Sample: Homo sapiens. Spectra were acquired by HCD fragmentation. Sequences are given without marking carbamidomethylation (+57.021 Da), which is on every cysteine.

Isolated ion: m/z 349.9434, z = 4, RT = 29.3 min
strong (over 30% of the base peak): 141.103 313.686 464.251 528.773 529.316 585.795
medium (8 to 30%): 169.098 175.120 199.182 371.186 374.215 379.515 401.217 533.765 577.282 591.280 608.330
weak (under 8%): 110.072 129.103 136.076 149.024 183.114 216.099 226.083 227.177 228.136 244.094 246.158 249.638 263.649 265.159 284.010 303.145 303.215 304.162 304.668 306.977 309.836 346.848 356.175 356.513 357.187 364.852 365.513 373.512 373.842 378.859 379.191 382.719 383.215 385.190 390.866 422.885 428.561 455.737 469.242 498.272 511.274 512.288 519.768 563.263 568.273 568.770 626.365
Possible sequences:
1. LINEYRPHQAR: 99%
Modifications: none
Calculated mass: 1395.7371 Da
Precursor error: +5.3 ppm
Share of listed intensity explained: 45%
Bond coverage: 10 of 10
Source protein: Mediator of RNA polymerase II transcription subunit 7 (MED7, O43513)
Organism: Homo sapiens
Stretches of unproven order: none
Peak identities:
585.795 → y9(2+)
464.251 → y7(2+)
528.773 → y8(2+)
577.282 → y9-17(2+)
199.182 → a2
374.215 → y3
608.330 → y5
175.120 → y1
382.719 → y6(2+)
519.768 → y8-18(2+)
309.836 → y7(3+)
246.158 → y2
216.099 → NE-28 internal
390.866 → y9(3+)
304.668 → y5(2+)
455.737 → y7-17(2+)
244.094 → NE internal
110.072 → immonium H
511.274 → y4
228.136 → IN internal
226.083 → NE-18 internal
136.076 → immonium Y
428.561 → y10(3+)
357.187 → y3-17
227.177 → b2
563.263 → NEYR internal